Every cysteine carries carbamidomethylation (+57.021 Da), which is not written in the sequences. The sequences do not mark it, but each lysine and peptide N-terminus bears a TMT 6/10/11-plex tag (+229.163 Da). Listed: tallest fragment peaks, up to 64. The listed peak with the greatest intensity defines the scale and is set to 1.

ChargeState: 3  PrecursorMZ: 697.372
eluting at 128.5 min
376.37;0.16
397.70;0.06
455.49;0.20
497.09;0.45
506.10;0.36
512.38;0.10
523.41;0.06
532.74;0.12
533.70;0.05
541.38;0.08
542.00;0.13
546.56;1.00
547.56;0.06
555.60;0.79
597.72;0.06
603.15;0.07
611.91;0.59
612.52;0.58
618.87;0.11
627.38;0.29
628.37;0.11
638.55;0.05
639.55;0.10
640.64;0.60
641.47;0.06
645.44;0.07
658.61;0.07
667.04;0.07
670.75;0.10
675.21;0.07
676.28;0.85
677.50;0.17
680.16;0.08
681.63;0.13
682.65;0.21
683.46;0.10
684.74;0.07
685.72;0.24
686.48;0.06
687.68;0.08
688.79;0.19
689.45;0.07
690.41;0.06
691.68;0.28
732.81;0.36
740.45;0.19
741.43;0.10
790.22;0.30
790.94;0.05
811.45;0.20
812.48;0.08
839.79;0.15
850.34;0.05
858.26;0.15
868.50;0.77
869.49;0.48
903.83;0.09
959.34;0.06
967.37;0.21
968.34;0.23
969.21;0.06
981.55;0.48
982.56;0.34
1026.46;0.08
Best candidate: NLSHLDTVLGALDVQEH, almost certain, 99%
Modifications: only the fixed ones
Chemical formula: C88[13C]4H149N24[15N]O30
Calculated monoisotopic mass: 2089.1007 Da
Explained intensity: 66%
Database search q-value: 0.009
Cleavage: one end was not made by the enzyme
Stretches of unproven order: N1-D6
Peak labels: 455.49: b6^2+, 506.10: b7^2+, 512.38: y4, 546.56: b8-18^2+, 555.60: b8^2+, 611.91: b9^2+, 627.38: y5, 628.37: y5 iso1, 640.64: b10^2+, 667.04: b11-18^2+, 676.28: b11^2+, 691.68: precursor-18^3+, 732.81: b12^2+, 740.45: y6, 741.43: y6 iso1, 790.22: b13^2+, 811.45: y7, 812.48: y7 iso1, 839.79: b14^2+, 868.50: y8, 869.49: y8 iso1, 903.83: b15^2+, 968.34: b16^2+, 981.55: y9, 982.56: y9 iso1

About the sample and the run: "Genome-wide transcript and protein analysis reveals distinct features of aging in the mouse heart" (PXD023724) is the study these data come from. The sample comes from Mus musculus. Experimental condition: strain: Diversity Outbred; material: heart; mixed in run: 10 mice of ages 6, 12 and 18 months, both sexes. The proteins were cleaved with trypsin. The mass spectrometer used was Orbitrap Fusion, with CID as the fragmentation method. Low-resolution MS/MS; allow 0.5 m/z on fragment masses.